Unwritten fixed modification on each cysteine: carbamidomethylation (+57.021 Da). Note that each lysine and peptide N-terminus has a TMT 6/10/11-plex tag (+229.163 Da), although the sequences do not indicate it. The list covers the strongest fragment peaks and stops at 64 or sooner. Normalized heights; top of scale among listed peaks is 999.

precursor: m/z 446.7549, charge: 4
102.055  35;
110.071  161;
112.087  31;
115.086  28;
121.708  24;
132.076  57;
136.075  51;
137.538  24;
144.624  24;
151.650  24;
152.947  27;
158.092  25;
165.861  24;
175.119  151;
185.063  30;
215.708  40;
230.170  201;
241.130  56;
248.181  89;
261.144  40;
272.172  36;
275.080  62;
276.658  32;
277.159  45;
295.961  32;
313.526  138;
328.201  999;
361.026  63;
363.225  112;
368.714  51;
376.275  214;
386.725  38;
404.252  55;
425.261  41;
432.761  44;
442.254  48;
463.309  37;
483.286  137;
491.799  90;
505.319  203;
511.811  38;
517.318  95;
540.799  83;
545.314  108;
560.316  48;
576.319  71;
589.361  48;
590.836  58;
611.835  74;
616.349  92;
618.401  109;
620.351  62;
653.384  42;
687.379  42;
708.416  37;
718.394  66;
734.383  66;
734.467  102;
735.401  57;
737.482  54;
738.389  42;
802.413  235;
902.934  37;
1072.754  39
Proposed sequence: ESVAADTRPTVRPR
Match confidence: firm
Modified residues: only the fixed ones
Molecular formula: C72[13C]4H131N24[15N]O24
Calculated monoisotopic mass: 1782.9903 Da
Bonds covered: 7 of 13
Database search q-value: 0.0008
Source protein: NADH dehydrogenase [ubiquinone] iron-sulfur protein 3, mitochondrial (NDUFS3, A0ABI7Y8K6)
Precursor neutral mass: 1782.990 Da
Fragment ions: immonium E 102.055, immonium R-NH3 112.087, y(1)-NH3 158.092, y(1) 175.119, whole tag 230.170, y(2) 272.172, y(8)+++ 328.201, y(6)++ 363.225, y(7)-NH3++ 432.761, precursor-H2O++++ 442.254, y(8)-NH3++ 483.286, y(8)++ 491.799, a(3) 517.318, y(9)-NH3++ 540.799, b(3) 545.314, y(10)-NH3++ 576.319, y(11)-NH3++ 611.835, b(4) 616.349, y(11)++ 620.351, b(5) 687.379, y(6)-NH3 708.416, b(6) 802.413

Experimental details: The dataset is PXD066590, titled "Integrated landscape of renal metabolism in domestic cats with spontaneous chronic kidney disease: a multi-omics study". The specimen is from Felis catus. The sample: material: kidney medulla. Enzymatic digestion was performed using trypsin. Spectrometer: Orbitrap Fusion Lumos.